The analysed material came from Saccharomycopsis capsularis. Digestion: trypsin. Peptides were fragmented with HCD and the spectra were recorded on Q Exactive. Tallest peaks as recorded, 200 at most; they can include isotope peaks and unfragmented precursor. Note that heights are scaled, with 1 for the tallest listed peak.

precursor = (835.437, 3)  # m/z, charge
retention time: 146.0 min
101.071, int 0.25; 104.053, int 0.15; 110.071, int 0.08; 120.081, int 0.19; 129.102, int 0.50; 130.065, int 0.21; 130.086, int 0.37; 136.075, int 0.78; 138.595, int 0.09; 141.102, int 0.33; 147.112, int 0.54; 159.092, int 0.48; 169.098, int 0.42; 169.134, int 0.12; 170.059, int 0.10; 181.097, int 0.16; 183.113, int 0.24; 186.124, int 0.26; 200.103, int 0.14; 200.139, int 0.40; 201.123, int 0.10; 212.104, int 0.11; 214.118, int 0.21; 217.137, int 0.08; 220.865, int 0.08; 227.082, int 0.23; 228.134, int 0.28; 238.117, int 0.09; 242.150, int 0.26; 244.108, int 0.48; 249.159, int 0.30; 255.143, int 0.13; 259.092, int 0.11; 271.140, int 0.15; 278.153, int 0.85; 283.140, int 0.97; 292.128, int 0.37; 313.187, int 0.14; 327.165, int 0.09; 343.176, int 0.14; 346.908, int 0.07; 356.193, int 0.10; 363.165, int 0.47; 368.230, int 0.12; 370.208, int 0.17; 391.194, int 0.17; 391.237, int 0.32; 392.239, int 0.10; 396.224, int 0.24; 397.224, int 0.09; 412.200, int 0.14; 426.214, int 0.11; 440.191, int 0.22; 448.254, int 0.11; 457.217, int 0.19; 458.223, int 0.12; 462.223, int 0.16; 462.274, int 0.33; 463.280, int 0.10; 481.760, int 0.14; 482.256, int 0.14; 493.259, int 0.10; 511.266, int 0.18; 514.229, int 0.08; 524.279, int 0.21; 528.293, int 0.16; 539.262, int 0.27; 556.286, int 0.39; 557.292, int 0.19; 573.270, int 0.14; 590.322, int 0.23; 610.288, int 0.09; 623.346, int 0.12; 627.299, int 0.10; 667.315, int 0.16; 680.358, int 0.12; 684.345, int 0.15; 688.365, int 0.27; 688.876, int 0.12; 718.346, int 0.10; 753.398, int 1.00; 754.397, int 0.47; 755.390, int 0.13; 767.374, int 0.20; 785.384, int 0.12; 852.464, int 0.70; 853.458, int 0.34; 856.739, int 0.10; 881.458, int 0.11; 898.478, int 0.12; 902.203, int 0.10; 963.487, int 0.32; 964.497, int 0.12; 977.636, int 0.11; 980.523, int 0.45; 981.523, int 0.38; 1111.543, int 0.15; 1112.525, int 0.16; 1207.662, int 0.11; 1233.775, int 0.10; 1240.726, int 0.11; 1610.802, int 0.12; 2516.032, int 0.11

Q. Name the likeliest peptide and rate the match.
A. WGVNVQTLSGSPANLQVYQAIMK
Probability correct: 0.99

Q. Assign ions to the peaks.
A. y1 147.11, y2 278.15, y3 391.24, y4 462.27, y6 753.40, y7 852.46, y8 980.52, y21(3+) 754.40, b2 244.11, b3 343.18, b4 457.22, b5 556.29, b6 684.35, b8 898.48, y1-H2O 129.10, y1-NH3 130.09, y8-NH3 963.49, y8-NH3(2+) 482.26, b4-NH3 440.19, b5-NH3 539.26, b6-NH3 667.32, b8-NH3 881.46, b11-H2O 1111.54, a5 528.29, int. PA-CO 141.10, int. PA 169.10, int. LS-H2O 183.11, int. VN-CO 186.12, int. QA 200.10, int. VQ-CO 200.14, int. LS 201.12, int. VN 214.12, int. VQ 228.13, int. LQ 242.15, int. GVN 271.14, int. PAN 283.14, int. YQ 292.13, int. VNV 313.19, int. NLQ 356.19, int. YQA 363.17, int. GVNV 370.21, int. QVY 391.19, int. PANL 396.22, int. PANLQ 524.28, int. PANLQV 623.35, imm. Q 101.07, imm. M 104.05, imm. Y 136.08, imm. W 159.09, y3 isotope 392.24, int. PANL isotope 397.22, b4 isotope 458.22, y4 isotope 463.28, b5 isotope 557.29, y8-NH3 isotope 964.50, y8 isotope 981.52